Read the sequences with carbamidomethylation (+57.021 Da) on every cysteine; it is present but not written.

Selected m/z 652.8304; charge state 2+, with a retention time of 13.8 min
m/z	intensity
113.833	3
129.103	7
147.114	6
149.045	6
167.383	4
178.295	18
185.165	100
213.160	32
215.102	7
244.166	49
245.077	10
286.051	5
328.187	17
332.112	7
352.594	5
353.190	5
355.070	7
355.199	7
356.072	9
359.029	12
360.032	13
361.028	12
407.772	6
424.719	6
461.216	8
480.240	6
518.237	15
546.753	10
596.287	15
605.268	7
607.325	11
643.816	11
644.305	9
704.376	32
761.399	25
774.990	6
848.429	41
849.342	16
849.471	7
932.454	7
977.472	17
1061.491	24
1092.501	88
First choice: LVDQ[+0.9840]SGPPHEPK - very strong
Modifications: deamidation on Q4; Elemental formula: C57H89N15O20; Share of listed intensity explained: 74%; Bonds covered: 10 of 11; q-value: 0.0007; Protein: Double-stranded RNA-specific adenosine deaminase (ADAR, P55265); Residues: 746-757; Organism: Homo sapiens; Residues whose order the peaks leave open: P8-H9
Ion assignments:
| m/z | ion |
|---|---|
| 129.103 | y1-H2O |
| 147.114 | y1 |
| 185.165 | a2 |
| 213.160 | b2 |
| 215.102 | int(VD) |
| 244.166 | y2 |
| 245.077 | int(DQ[+0.9840]) |
| 328.187 | b3 |
| 332.112 | int(DQ[+0.9840]S) |
| 355.199 | y3-H2O |
| 424.719 | y8 2+ |
| 461.216 | int(PPHE) |
| 546.753 | y10 2+ |
| 596.287 | y11 2+ |
| 607.325 | y5 |
| 704.376 | y6 |
| 761.399 | y7 |
| 848.429 | y8 |
| 932.454 | b9 |
| 977.472 | y9 |
| 1061.491 | b10 |
| 1092.501 | y10 |

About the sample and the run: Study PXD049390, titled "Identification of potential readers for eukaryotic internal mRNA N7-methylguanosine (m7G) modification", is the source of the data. The biological material was derived from Homo sapiens. Conditions of this sample: strain: HepG2; material: cell lysate; extract: biotinylated RNA probe streptavidin pull-down; fraction: gel band 03. Protein digestion was performed with trypsin. The instrument in this experiment was Orbitrap Fusion Lumos.